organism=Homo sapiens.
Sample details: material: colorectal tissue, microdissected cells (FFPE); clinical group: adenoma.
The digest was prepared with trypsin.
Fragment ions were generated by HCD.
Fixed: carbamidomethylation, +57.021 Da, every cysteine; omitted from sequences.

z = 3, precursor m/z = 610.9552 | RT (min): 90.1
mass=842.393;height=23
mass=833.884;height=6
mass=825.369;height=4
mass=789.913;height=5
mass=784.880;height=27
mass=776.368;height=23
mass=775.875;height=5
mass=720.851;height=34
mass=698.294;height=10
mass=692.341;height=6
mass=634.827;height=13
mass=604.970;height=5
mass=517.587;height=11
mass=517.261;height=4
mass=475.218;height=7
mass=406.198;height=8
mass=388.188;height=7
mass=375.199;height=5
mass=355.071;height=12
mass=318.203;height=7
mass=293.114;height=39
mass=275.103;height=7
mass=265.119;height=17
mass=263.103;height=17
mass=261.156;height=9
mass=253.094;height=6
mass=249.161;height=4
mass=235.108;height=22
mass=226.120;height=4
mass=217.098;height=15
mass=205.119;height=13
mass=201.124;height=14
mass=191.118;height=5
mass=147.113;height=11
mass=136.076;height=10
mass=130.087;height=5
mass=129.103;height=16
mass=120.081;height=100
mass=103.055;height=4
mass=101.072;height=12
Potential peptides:
1) FDQGDTTRLVCYNNK	99%
Calculated monoisotopic mass: 1829.8366 Da | Error: +3.9 ppm | Cleavages seen: 9 of 14 | Source protein: Junctional adhesion molecule A (F11R, Q9Y624) | Protein positions: 64-78 | Measured neutral mass: 1829.844 Da | Order not fixed by the main ion series: T6-V10, C11-Y12
Annotation:
- y1, 147.113
- y2, 261.156
- y3, 375.199
- y5, 698.294
- y10++, 634.827
- y11++, 692.341
- y12++, 720.851
- y13++, 784.880
- y14++, 842.393
- b2, 263.103
- y1-H2O, 129.103
- y1-NH3, 130.087
- y13-H2O++, 775.875
- y13-NH3++, 776.368
- a2, 235.108
- Imm-Q, 101.072
- Imm-F, 120.081
- Imm-Y, 136.076